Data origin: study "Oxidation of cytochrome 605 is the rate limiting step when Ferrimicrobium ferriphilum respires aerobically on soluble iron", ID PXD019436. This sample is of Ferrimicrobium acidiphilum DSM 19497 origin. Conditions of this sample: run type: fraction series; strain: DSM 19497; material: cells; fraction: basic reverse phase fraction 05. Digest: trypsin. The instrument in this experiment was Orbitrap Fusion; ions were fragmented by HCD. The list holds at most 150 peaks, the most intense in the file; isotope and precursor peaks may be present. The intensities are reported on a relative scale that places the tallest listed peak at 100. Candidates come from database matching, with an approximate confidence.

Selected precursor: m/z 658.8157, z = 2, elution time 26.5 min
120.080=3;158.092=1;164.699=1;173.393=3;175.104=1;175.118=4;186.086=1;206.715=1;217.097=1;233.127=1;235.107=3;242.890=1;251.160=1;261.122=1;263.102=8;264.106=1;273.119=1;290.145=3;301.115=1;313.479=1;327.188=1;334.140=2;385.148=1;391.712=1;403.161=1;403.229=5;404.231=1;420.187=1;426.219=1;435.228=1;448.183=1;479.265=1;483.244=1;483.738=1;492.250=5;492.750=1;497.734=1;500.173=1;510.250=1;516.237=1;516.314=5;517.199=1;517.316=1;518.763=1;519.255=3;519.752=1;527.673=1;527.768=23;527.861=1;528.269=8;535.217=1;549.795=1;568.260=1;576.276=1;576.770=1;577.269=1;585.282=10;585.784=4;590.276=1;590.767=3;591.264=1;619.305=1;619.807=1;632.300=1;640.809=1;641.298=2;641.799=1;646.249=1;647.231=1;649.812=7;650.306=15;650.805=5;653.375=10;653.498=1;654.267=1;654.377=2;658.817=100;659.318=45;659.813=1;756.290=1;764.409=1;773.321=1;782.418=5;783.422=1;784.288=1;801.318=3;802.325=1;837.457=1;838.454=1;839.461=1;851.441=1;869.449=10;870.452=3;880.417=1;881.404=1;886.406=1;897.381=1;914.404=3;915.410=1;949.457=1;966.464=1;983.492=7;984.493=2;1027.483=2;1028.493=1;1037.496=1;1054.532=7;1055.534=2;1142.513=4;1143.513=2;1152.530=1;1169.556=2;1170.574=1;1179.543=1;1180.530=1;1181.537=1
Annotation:
precursor²⁺ 658.817
precursor²⁺ iso1 659.318
y9²⁺ 527.768
precursor-NH3²⁺ 650.306
y7 869.449
y10²⁺ 585.282
y5 653.375
y9²⁺ iso1 528.269
b2 263.102
precursor-H2O²⁺ 649.812
y8 983.492
y9 1054.532
precursor-NH3²⁺ iso1 650.805
y4 516.314
y6 782.418
y8²⁺ 492.250
y3 403.229
y1 175.118
y10²⁺ iso1 585.784
b10 1142.513
imm F 120.080
y7 iso1 870.452
b8 914.404
b7 801.318
y9-NH3²⁺ 519.255
y2 290.145
a2 235.107
y10 1169.556
b3 334.140
y9 iso1 1055.534
b9 1027.483
y8 iso1 984.493
y5 iso1 654.377
b10 iso1 1143.513
y7²⁺ 435.228
y10-NH3²⁺ 576.770
y6 iso1 783.422
y9-H2O²⁺ 518.763
b4 448.183
a7 773.321
y8²⁺ iso1 492.750
y9-NH3 1037.496
y8-NH3²⁺ 483.738
b5 535.217
b8 iso1 915.410
b9 iso1 1028.493
y10-H2O²⁺ 576.276
b7 iso1 802.325
y5²⁺ 327.188
y9-NH3²⁺ iso1 519.752
y6-H2O 764.409
y4 iso1 517.316
b6-NH3 647.231
y3 iso1 404.231
y7-H2O 851.441
int AN 186.086
y10-NH3 1152.530
y10-NH3²⁺ iso1 577.269
y8-NH3 966.464
y8-H2O²⁺ 483.244
b7-NH3 784.288
a4 420.187
y1-NH3 158.092
b6-H2O 646.249
a8 886.406
b2 iso1 264.106
y2-NH3 273.119
int HLLD 479.265
b8-NH3 897.381
int DAN 301.115
y6²⁺ 391.712
y7-H2O²⁺ 426.219
First choice: FDANSEHLLDR 0.99
Theoretical neutral mass: 1315.6157 Da | Share of listed intensity explained: 91% | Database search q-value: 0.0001 | Source protein: Isoleucine--tRNA ligase (ileS, A0A0D8FWJ5) | Position in protein: 699-709 | Organism: Ferrimicrobium acidiphilum | Residues the ladder does not order: none